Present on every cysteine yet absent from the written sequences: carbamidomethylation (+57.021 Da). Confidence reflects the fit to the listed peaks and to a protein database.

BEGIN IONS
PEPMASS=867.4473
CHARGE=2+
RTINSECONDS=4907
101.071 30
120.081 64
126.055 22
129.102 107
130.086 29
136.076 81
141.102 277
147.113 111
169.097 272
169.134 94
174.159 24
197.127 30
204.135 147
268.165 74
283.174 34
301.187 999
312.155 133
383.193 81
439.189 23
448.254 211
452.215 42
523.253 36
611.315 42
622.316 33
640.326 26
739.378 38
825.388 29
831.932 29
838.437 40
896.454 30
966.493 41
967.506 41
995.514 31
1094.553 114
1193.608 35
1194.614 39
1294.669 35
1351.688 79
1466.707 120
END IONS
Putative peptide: APVDGTVQQVQYFPGK
Match confidence: 0.99
Modifications: none
Calculated monoisotopic mass: 1732.8784 Da
Mass error: +0.9 ppm
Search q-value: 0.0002
Measured neutral mass: 1732.880 Da
Marked peaks: 147.113 = y1+, 204.135 = y2+, 301.187 = y3+, 448.254 = y4+, 611.315 = y5+, 739.378 = y6+, 838.437 = y7+, 966.493 = y8+, 1094.553 = y9+, 1193.608 = y10+, 1294.669 = y11+, 1351.688 = y12+, 1466.707 = y13+, 831.932 = y15++, 169.097 = b2+, 268.165 = b3+, 383.193 = b4+, 640.326 = b7+, 896.454 = b9+, 995.514 = b10+, 129.102 = y1-H2O+, 130.086 = y1-NH3+, 283.174 = y3-H2O+, 523.253 = b6-H2O+, 622.316 = b7-H2O+, 141.102 = a2+, 169.134 = internal PV-CO, 197.127 = internal PV, 312.155 = internal PVD, 101.071 = immonium Q, 120.081 = immonium F, 136.076 = immonium Y, 1194.614 = y10+ 13C

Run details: Proteins were proteolysed with trypsin. Tandem mass spectra were obtained on Q Exactive HF by means of HCD fragmentation.